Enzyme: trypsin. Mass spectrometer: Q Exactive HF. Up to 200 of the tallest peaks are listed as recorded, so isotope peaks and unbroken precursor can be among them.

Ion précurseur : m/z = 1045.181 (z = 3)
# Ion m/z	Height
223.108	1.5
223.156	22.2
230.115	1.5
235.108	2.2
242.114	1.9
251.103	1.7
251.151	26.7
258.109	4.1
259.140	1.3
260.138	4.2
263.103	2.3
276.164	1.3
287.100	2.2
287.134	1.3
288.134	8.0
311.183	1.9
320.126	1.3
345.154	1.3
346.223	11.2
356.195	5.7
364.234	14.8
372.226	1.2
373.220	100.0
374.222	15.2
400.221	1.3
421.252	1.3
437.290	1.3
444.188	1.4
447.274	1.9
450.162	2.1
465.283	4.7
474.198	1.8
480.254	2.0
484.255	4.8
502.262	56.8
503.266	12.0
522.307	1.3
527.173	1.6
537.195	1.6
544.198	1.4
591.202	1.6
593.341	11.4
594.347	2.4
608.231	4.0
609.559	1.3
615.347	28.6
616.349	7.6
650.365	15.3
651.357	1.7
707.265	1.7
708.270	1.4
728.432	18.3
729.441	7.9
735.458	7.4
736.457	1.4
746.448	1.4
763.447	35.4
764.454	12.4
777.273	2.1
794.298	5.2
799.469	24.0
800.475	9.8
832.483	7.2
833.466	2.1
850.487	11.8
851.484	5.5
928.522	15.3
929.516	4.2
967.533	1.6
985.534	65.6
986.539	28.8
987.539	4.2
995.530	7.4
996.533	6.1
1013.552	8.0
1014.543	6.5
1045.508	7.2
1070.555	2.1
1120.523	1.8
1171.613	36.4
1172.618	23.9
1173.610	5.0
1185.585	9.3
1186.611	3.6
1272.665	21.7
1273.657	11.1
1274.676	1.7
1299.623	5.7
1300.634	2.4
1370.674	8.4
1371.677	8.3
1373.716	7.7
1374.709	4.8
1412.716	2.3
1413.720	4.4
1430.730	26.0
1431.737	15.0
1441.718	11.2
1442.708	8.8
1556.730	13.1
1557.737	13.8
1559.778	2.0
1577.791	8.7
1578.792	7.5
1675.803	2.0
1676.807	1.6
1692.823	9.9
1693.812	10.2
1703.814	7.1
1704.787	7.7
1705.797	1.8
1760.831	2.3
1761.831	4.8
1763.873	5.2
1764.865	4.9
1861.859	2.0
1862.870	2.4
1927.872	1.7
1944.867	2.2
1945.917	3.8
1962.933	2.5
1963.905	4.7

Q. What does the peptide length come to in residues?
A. Residue count: 30.

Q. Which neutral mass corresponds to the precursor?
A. 3132.521 Da = 3 × (m/z − 1.00728).

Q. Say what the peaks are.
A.
y2 276.164
y3 373.220
y4 502.262
y5 615.347
y6 728.432
y7 799.469
y8 928.522
y9 985.534
y10 1171.613
y11 1272.665
y12 1373.716
y13 1430.730
y14 1577.791
y15 1692.823
y16 1763.873
b2 251.151
b3 364.234
b4 465.283
b5 522.307
b6 593.341
b7 650.365
b8 763.447
b9 850.487
b10 1013.552
b11 1070.555
b12 1185.585
b13 1299.623
b14 1370.674
b15 1441.718
b16 1556.730
b17 1703.814
b18 1760.831
b19 1861.859
b20 1962.933
y2-NH3 259.140
y3-NH3 356.195
y4-H2O 484.255
y9-H2O 967.533
y13-H2O 1412.716
y13-NH3 1413.720
y14-H2O 1559.778
y15-NH3 1675.803
b3-H2O 346.223
b4-H2O 447.274
b9-H2O 832.483
b10-H2O 995.530
b20-NH3 1945.917
a2 223.156
a4 437.290
int SY-CO 223.108
int TGA 230.115
int DF-CO 235.108
int SY 251.103
int AAD 258.109
int TW-CO 260.138
int DF 263.103
int GDN 287.100
int TGAG 287.134
int TW 288.134
int DFG 320.126
int TWG 345.154
int WGEA 444.188
int YGDN 450.162
int TWGE 474.198
y3 M+1 374.222
y4 M+1 503.266
b6 M+1 594.347
y5 M+1 616.349
y6 M+1 729.441
b8 M+1 764.454
y7 M+1 800.475
b9 M+1 851.484
y9 M+1 986.539
y9 M+2 987.539
b10-H2O M+1 996.533
y10 M+1 1172.618
b13 M+1 1300.634
b14 M+1 1371.677
y12 M+1 1374.709
y13 M+1 1431.737
b16 M+1 1557.737
y14 M+1 1578.792
y15-NH3 M+1 1676.807
y16 M+1 1764.865
b19 M+1 1862.870

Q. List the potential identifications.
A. HIITGAGISYGDNAADFGTTWGEALLEPTR (prob. 99%)

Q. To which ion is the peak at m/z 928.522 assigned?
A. What appears at m/z 928.522 is y8, namely the last 8 residues (EALLEPTR), charge 1+.

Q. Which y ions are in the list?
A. y2, y3, y4, y5, y6, y7, y8, y9, y10, y11, y12, y13, y14, y15 and y16.

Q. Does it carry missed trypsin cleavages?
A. Zero.